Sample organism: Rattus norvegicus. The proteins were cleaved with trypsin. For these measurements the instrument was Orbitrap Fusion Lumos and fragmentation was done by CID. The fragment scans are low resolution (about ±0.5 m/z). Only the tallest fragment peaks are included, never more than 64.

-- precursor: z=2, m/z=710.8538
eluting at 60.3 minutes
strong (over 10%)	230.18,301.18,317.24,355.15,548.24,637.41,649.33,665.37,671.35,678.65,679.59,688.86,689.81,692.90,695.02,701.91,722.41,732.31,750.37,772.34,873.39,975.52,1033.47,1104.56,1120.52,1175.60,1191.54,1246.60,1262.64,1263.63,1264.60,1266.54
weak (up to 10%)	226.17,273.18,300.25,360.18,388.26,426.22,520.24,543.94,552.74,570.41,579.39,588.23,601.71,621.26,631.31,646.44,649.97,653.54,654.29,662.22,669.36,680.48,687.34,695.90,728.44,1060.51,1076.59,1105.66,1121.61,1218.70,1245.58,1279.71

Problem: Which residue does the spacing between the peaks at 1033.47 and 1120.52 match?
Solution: The residue matching the gap of 87.05 is serine (S), residue mass 87.03.

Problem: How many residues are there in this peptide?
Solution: Peptide length = 11 residues.

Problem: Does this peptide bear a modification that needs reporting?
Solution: Yes, this peptide has a TMT 6/10/11-plex tag on the N-terminus and carbamidomethylation on C3.

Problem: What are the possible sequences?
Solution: [TMT6plex]-ASC[Carbamidomethyl]TTPQEAAR (99%)

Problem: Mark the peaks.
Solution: 273.18: a1 | 300.25: y3-17 | 301.18: b1 | 317.24: y3 | 360.18: a2 | 388.26: b2 | 520.24: a3 | 548.24: b3 | 621.26: a4 | 631.31: b4-18 | 649.33: b4 | 654.29: y6-17 | 671.35: y6 | 701.91: precursor-18^2+ | 722.41: a5 | 732.31: b5-18 | 750.37: b5 | 772.34: y7 | 873.39: y8 | 975.52: b7 | 1033.47: y9 | 1076.59: a8 | 1104.56: b8 | 1105.66: b8 isotope | 1120.52: y10 | 1121.61: y10 isotope | 1175.60: b9 | 1218.70: a10 | 1246.60: b10

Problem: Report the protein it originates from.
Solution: Trifunctional enzyme subunit alpha, mitochondrial (Hadha, Q64428), residues 108 to 118 (other genes whose proteins hold it: 1).